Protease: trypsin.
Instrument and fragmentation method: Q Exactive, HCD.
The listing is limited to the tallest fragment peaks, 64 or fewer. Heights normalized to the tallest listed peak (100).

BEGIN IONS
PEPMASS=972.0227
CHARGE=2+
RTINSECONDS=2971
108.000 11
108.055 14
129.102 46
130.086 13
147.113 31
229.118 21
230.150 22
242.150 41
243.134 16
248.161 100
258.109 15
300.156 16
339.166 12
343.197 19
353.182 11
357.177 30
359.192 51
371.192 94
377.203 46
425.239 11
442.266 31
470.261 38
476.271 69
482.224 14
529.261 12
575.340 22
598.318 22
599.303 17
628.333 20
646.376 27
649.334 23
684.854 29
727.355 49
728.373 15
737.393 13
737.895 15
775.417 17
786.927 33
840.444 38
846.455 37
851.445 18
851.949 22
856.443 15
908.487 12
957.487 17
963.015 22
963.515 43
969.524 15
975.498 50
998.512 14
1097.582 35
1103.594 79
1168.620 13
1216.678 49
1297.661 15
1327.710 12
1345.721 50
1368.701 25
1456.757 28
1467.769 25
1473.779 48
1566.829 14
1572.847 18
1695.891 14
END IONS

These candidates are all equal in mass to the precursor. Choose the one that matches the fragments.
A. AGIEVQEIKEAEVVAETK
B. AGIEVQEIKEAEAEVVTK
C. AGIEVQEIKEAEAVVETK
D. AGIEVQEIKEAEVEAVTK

Option C. Count of matched b and y ions: 27 for A, 28 for B, 32 for C and 25 for D.

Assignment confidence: 99%
Peak assignments:
248.16  y2
371.19  b4
1103.59  y10
476.27  y4
359.19  y3-H2O
975.50  y9
1345.72  y12
727.36  b7
1216.68  y11
1473.78  y13
129.10  y1-H2O
377.20  y3
963.52  prec-NH3^2
242.15  b3
470.26  b5
840.44  b8
846.46  y8
1097.58  b10
786.93  y14^2
147.11  y1
442.27  a5
357.18  internal EVQ
684.85  b13^2
1456.76  y13-NH3
646.38  y6
1368.70  b13
1467.77  b14
649.33  b12^2
230.15  y2-H2O
851.95  y15^2 M+1
963.02  prec-H2O^2
575.34  y5
598.32  b6
229.12  internal EV
343.20  a4
1572.85  y14
851.45  y15^2
957.49  y9-H2O
775.42  y7
300.16  internal GIE
243.13  internal IE
258.11  internal QE
737.90  y13^2 M+1
1297.66  b12
1566.83  b15
1695.89  b16
1168.62  b11
737.39  y13^2
130.09  y1-NH3
1327.71  y12-H2O
339.17  internal EVQ-H2O
353.18  b4-H2O